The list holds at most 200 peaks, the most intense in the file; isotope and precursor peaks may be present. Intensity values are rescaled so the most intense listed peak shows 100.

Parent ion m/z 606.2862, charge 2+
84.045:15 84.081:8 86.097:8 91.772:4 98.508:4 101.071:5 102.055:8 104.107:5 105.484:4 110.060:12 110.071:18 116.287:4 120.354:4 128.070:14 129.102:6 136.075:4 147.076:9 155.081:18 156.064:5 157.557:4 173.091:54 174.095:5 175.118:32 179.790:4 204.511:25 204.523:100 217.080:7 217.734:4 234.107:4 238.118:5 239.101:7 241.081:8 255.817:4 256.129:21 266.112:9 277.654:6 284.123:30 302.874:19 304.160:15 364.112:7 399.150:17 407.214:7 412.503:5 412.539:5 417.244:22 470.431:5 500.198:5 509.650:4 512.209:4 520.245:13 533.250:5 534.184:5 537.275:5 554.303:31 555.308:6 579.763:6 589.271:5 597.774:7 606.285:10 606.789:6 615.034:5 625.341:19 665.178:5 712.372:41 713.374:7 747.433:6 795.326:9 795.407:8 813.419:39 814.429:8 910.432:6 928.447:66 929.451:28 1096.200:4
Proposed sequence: (+26.02)-EQDTSAHLER
ID confidence: highly likely, 90%
Calculated monoisotopic mass: 1210.5578 Da; Error: +0.0 ppm; Intensity explained: 57%; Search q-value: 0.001; Measured neutral mass: 1210.558 Da; Order taken from the database: none
Peak labels: 175.118 y1+; 304.160 y2+; 417.244 y3+; 554.303 y4+; 625.341 y5+; 712.372 y6+; 813.419 y7+; 407.214 y7++; 928.447 y8+; 156.064 b1+; 284.123 b2+; 399.150 b3+; 500.198 b4+; 795.326 b7+; 537.275 y4-NH3+; 795.407 y7-H2O+; 910.432 y8-H2O+; 520.245 y9-NH3++; 266.112 b2-H2O+; 128.070 a1+; 256.129 a2+; 597.774 precursor-NH3++; 606.285 precursor++; 217.080 int(DT); 84.045 immonium E-H2O; 86.097 immonium L/I; 101.071 immonium Q; 102.055 immonium E; 110.071 immonium H; 555.308 y4+ iso1; 606.789 precursor++ iso1; 713.374 y6+ iso1; 814.429 y7+ iso1; 929.451 y8+ iso1

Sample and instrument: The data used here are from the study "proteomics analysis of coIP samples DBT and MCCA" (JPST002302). This one is from Mus musculus. The sample: treatment: anti-MCCA antibody pull-down. Proteins were subjected to digestion with trypsin. Spectra were acquired by HCD fragmentation; the instrument was Q Exactive.